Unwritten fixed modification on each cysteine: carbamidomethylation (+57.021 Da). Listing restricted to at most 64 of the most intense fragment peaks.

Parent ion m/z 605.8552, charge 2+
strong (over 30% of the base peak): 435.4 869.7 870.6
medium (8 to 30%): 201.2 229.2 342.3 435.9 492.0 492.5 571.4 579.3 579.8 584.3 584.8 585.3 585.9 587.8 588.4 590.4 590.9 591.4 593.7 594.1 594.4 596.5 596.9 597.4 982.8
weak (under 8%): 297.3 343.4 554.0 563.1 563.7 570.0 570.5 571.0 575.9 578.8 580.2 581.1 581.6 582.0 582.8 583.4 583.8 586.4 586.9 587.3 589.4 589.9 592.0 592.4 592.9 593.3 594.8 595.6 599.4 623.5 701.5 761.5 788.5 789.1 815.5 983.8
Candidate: none found

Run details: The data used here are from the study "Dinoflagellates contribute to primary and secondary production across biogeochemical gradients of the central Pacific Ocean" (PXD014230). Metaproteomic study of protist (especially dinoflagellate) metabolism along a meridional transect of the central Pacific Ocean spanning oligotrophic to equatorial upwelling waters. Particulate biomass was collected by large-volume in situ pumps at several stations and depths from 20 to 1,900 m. Conditions of this sample: organism: marine plankton community; material: particulate biomass on filter; setting: 200 m depth; station: 5. Digestion was done with trypsin. These spectra were measured on Orbitrap Fusion. Low-resolution MS/MS; allow 0.5 m/z on fragment masses.